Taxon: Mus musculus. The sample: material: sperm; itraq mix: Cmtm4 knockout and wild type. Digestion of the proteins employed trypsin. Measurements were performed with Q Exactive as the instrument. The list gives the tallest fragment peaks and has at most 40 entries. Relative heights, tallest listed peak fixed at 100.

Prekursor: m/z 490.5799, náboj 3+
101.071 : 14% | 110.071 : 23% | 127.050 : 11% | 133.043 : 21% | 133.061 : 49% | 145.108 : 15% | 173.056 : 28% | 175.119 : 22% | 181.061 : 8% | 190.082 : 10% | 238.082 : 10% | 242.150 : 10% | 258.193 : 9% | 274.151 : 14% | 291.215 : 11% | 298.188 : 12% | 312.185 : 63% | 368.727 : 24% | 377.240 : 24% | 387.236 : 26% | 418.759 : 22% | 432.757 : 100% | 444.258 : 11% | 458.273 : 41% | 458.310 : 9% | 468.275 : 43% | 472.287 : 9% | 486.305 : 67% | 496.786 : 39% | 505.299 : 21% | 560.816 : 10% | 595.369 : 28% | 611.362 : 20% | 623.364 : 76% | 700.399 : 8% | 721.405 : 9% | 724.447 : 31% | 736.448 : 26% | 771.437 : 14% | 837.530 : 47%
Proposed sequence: (+144.10)-EIVHIQAGQC(+57.02)GN (50%) or (+144.10)-EIVHLQAGQC(+57.02)GN (50%)
Labelled peaks for the leading candidate:
  101.071 imm. Q
  110.071 imm. H
  133.043 imm. C(cam)
  133.061 y1
  145.108 cleaved tag
  173.056 y2-17
  190.082 y2
  242.150 int IQ
  274.151 b1
  312.185 b4^2
  368.727 b5^2
  387.236 b2
  432.757 b6^2
  458.310 a3
  468.275 b7^2
  486.305 b3
  496.786 b8^2
  560.816 b9^2
  595.369 a4
  623.364 b4
  736.448 b5